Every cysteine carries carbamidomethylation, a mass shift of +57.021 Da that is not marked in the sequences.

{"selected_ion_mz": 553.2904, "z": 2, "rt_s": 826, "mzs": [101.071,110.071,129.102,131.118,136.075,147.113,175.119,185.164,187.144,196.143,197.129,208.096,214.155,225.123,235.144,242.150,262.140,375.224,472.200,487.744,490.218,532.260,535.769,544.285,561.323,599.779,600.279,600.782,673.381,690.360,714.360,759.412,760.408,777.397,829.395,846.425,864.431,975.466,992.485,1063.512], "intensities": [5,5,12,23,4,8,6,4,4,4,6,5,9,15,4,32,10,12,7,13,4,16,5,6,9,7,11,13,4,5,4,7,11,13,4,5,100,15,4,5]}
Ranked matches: {"LQSSESVIDK": "99%"}
Molecular formula: C46H80N12O19
Matched intensity: 63%
Cleavages seen: 8 of 9
Protein match: Methyl-accepting chemotaxis protein (VC_1859, Q9KQY8)
Position in protein: 42-51
Organism: Vibrio cholerae
Ion assignments:
mz,ion
864.43,y8
242.15,b2
225.12,b2-17
975.47,y9-17
487.74,y9-18^2+
777.40,y7
129.10,y1-18
375.22,y3
262.14,y2
214.16,a2
561.32,y5
147.11,y1
544.29,prec-18^2+
101.07,Q immonium
690.36,y6
846.43,y8-18
992.49,y9

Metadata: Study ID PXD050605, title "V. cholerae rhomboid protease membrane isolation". organism=Vibrio cholerae O1 biovar El Tor str. N16961. Experimental condition: strain: N16961; material: membrane fraction; fraction: gel band 10. The enzyme used for digestion was trypsin. MS used: Orbitrap Fusion Lumos.